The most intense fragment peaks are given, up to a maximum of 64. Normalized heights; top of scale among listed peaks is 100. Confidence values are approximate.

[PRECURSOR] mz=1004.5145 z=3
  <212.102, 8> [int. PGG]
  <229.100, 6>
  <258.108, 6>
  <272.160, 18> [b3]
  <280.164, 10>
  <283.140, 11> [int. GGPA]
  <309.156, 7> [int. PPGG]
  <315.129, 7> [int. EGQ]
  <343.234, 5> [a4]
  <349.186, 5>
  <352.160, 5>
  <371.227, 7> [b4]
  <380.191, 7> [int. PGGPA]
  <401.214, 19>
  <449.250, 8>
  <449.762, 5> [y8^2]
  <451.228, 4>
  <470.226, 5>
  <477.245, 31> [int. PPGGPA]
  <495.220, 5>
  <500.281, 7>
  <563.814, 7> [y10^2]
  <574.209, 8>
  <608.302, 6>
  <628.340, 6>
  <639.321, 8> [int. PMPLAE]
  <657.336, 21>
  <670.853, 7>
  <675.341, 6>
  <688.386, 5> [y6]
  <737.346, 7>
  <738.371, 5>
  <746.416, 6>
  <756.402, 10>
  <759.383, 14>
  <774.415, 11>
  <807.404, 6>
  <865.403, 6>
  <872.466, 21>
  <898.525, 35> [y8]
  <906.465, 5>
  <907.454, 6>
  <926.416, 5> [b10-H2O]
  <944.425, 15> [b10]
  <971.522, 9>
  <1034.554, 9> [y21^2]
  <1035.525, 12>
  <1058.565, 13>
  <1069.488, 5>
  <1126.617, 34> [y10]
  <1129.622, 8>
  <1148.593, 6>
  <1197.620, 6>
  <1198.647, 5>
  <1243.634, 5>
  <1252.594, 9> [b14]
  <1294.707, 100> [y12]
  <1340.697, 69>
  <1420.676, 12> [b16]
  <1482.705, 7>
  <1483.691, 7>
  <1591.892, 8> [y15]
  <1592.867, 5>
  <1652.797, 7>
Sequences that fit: {"SLAVSEGQGDPPGGPAPTVPAPMPLAEVELK": 0.90}
Modified residues: none
Molecular formula: C133H215N33O44S
Theoretical neutral mass: 3010.5321 Da
Precursor mass error: -3.5 ppm
Intensity explained: 47%
Neutral mass: 3010.522 Da

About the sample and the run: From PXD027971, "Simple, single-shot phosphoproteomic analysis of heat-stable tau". Species listed for the study: Macaca mulatta and Rattus norvegicus. The sample: material: dorsolateral prefrontal cortex; time: 25.3 years of age; age group: aged; extract: heat-stable fraction, total lysate (unenriched). Proteins were cut into peptides with trypsin. The experiment used Q Exactive as its mass spectrometer.